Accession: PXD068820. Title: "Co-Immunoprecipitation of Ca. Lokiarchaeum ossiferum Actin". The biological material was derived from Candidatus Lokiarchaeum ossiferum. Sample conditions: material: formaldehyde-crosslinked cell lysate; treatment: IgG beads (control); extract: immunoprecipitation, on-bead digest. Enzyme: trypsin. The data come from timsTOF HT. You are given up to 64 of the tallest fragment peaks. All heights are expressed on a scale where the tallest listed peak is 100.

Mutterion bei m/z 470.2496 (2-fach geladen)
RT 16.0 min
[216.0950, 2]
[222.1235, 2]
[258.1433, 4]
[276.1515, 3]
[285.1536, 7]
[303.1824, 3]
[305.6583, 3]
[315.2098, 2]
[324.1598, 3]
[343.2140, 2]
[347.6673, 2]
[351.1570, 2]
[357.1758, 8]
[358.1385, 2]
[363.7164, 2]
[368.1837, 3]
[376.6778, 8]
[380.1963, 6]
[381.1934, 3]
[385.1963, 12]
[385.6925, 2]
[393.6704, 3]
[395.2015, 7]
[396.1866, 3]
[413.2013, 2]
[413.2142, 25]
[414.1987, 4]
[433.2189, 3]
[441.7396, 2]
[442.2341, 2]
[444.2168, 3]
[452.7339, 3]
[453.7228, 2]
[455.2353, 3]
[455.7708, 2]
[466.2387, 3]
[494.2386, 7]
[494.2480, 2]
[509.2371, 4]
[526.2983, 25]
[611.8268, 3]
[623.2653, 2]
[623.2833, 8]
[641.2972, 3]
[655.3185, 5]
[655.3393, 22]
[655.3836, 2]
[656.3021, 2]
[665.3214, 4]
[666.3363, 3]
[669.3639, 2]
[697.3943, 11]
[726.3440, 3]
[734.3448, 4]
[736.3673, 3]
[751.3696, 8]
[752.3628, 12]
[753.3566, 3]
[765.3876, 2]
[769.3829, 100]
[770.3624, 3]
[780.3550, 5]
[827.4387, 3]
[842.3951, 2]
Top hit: GINEIHEK
Estimated confidence: high
Also possible: -
Calculated monoisotopic mass: 938.4821 Da
Error: +2.7 ppm
Backbone bonds with an ion: 6 of 7
Protein: Ribulose bisphosphate carboxylase large chain (NEF87_003640, A0ABY6HV16)
Measured neutral mass: 938.485 Da
Fragment assignments: 258.1433 (y2-H2O), 276.1515 (y2), 285.1536 (b3), 324.1598 (b6-NH3++), 357.1758 (internal INE), 376.6778 (y6-NH3++), 385.1963 (y6++), 395.2015 (y3-H2O), 396.1866 (b4-H2O), 413.2142 (y3), 414.1987 (b4), 433.2189 (y7-NH3++), 441.7396 (y7++), 494.2386 (internal NEIH), 509.2371 (internal EIHE), 526.2983 (y4), 655.3393 (y5), 751.3696 (y6-H2O), 752.3628 (y6-NH3), 769.3829 (y6)